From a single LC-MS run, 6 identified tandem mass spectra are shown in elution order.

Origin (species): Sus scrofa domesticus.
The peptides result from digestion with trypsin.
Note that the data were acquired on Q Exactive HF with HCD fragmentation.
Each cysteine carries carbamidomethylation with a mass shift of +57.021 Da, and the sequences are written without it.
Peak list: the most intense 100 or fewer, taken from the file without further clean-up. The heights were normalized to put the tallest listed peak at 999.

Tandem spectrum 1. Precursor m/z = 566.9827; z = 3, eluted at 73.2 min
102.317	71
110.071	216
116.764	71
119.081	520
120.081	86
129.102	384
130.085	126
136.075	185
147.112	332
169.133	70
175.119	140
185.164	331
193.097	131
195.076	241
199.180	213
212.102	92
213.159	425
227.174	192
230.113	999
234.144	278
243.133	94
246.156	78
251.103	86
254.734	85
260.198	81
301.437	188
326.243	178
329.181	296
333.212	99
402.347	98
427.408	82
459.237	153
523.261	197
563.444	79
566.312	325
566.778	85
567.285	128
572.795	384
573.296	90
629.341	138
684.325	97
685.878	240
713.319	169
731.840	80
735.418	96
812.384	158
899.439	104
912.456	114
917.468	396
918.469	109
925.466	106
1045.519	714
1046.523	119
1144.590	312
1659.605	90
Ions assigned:
147.112: y1 +K
234.144: y2 +S
333.212: y3 +V
917.468: y8
459.237: y8(2+)
1045.519: y10 +GA
523.261: y10(2+)
1144.590: y11 +V
572.795: y11(2+)
629.341: y12(2+) +L
685.878: y13(2+) +L
735.418: y14(2+) +V
230.113: b2 +TQ
329.181: b3 +V
129.102: y1-H2O
130.085: y1-NH3
212.102: b2-H2O
185.164: int. VL-CO
199.180: int. LL-CO
213.159: int. VL
227.174: int. LL
326.243: int. VLL
684.325: int. PTRDDV
573.296: y11(2+) iso1
918.469: y8 iso1
1046.523: y10 iso1
Leading candidate: TQVLLVGAPTRDDVSK (confidence 0.99)
Modifications: none

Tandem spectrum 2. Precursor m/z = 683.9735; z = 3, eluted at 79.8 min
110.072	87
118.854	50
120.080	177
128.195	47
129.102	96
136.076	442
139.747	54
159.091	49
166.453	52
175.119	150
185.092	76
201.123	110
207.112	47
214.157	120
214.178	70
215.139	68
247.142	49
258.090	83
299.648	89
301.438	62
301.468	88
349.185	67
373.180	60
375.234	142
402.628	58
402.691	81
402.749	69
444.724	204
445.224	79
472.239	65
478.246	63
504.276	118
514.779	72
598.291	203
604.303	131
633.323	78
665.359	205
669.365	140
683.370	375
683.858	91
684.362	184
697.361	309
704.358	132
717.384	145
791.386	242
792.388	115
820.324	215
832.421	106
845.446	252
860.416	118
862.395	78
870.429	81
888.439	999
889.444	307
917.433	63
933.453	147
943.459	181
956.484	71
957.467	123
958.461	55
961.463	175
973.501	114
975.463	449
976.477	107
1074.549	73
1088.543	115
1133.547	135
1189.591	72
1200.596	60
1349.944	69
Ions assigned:
175.119: y1 +R
375.234: y3 +LS
604.303: y5 +ND
717.384: y6 +L
845.446: y8 +GA
973.501: y9 +Q
1133.547: y10 +C
820.324: b7
956.484: y9-NH3
478.246: y9-H2O(2+)
373.180: b3-H2O
120.080: imm(F)
Leading candidate: KFDGPCDPCQGALNDLSR (confidence 0.90)
Modifications: only the fixed ones

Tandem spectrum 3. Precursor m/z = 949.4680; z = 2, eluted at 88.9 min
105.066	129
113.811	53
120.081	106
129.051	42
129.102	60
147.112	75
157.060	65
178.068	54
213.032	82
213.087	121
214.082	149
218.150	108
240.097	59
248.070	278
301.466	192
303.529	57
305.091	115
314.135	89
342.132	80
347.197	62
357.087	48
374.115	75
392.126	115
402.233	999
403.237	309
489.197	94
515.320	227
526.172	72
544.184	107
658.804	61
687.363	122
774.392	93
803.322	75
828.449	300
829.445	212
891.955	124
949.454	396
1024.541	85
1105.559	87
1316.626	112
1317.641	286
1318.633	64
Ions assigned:
147.112: y1 +K
218.150: y2 +A
347.197: y3 +E
687.363: y7
774.392: y8 +S
1024.541: y10 +HL
891.955: y17(2+)
213.087: b2 +DP
129.102: y1-H2O
120.081: imm(F)
Leading candidate: DPFQESGLHLSPTAAEAK (confidence 0.90)
Modifications: none
Probably mixed in: SCGSSTPDEFPTDIPGTK, 2+, precursor 948.42. Ions: b2 248.070, b3 305.091, b4 392.126, y4 402.233, y5 515.320, y8 828.449

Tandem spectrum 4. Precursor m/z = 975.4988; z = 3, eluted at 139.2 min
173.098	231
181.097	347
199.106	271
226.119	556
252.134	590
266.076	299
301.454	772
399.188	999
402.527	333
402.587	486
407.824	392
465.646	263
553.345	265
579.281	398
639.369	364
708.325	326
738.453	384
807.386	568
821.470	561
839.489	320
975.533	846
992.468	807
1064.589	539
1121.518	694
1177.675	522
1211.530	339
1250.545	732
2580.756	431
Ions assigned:
579.281: y5
708.325: y6 +E
807.386: y7 +V
992.468: y9 +GQ
1121.518: y10 +E
1250.545: y11 +E
639.369: b6
738.453: b7 +V
839.489: b8 +T
1064.589: b10 +PQ
1177.675: b11 +L
821.470: b8-H2O
181.097: int. TP-H2O
199.106: int. TP
226.119: int. PQ
399.188: int. PTAE
Leading candidate: LPSVEIVTPQLPTAEVEEGQVEATEMK (confidence 0.90)
Modifications: none

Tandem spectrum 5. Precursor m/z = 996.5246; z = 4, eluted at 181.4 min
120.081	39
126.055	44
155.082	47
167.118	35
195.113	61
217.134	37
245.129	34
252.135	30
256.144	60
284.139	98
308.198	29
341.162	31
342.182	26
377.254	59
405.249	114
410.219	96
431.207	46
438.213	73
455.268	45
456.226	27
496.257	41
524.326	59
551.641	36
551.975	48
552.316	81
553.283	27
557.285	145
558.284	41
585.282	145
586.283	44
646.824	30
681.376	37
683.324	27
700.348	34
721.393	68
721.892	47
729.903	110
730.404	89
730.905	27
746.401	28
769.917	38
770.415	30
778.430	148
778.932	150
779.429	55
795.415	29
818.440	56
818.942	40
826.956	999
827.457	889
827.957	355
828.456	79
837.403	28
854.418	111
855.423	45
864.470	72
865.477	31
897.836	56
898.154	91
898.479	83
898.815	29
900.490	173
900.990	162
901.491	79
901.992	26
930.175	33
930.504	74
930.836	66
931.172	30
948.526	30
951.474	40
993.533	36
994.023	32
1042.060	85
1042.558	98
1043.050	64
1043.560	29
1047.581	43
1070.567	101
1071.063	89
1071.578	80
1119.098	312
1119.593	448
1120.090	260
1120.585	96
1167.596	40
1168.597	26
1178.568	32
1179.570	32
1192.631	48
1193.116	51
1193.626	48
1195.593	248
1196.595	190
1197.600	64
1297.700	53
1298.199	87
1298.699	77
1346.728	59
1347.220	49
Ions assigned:
864.470: y8
681.376: y12(2+)
729.903: y13(2+) +P
778.430: y14(2+) +P
826.956: y15(2+) +P
551.641: y15(3+)
900.490: y16(2+) +F
1042.060: y18(2+) +PW
1070.567: y19(2+) +G
1119.098: y20(2+) +P
746.401: y20(3+)
1192.631: y21(2+) +F
795.415: y21(3+)
1297.700: y23(2+) +PI
930.175: y25(3+) +PP
245.129: b2 +FP
342.182: b3 +P
553.283: b5 +PN
700.348: b6 +F
854.418: b8 +PG
951.474: b9 +P
1195.593: b11 +PF
721.393: y13-NH3(2+)
769.917: y14-NH3(2+)
818.440: y15-NH3(2+)
683.324: b6-NH3
837.403: b8-NH3
1178.568: b11-NH3
217.134: a2
1167.596: a11
155.082: int. PG
167.118: int. PP-CO
195.113: int. PP
252.135: int. PGP
256.144: int. PW-CO
284.139: int. PW
308.198: int. PPI
341.162: int. GPW
405.249: int. PPPI
431.207: int. PWF
438.213: int. PGPW
455.268: int. PPIF
456.226: int. PPNF
496.257: int. PGPPF
552.316: int. PPPIF
585.282: int. PGPWF
120.081: imm(F)
551.975: y15(3+) iso1
586.283: int. PGPWF iso1
721.892: y13-NH3(2+) iso1
730.404: y13(2+) iso1
730.905: y13(2+) iso2
770.415: y14-NH3(2+) iso1
778.932: y14(2+) iso1
779.429: y14(2+) iso2
818.942: y15-NH3(2+) iso1
827.457: y15(2+) iso1
827.957: y15(2+) iso2
828.456: y15(2+) iso3
855.423: b8 iso1
865.477: y8 iso1
900.990: y16(2+) iso1
901.491: y16(2+) iso2
901.992: y16(2+) iso3
930.504: y25(3+) iso1
930.836: y25(3+) iso2
931.172: y25(3+) iso3
1042.558: y18(2+) iso1
1071.063: y19(2+) iso1
1119.593: y20(2+) iso1
1120.090: y20(2+) iso2
1120.585: y20(2+) iso3
1168.597: a11 iso1
1179.570: b11-NH3 iso1
1196.595: b11 iso1
1197.600: b11 iso2
1298.199: y23(2+) iso1
1298.699: y23(2+) iso2
Leading candidate: FPPPNFPGPPFPPPIFPGPWFPPPPPFRPPPFGPPR (confidence 0.95)
Modifications: none

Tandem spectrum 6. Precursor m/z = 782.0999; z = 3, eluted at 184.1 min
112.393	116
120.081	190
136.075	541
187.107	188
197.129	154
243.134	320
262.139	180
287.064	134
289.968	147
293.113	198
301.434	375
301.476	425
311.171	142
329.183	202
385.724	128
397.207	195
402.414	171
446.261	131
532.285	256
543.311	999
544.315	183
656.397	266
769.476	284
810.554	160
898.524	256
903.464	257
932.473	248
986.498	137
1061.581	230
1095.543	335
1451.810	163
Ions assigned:
262.139: y2 +DK
446.261: y4 +AL
543.311: y5 +P
656.397: y6 +L
769.476: y7 +L
898.524: y8 +E
1061.581: y9 +Y
243.134: b2 +EL
986.498: b10
187.107: int. VS
293.113: int. YE
397.207: int. PALD
136.075: imm(Y)
544.315: y5 iso1
Leading candidate: ELVSLMQAGGILAYELLPALDK (confidence 0.90)
Modifications: none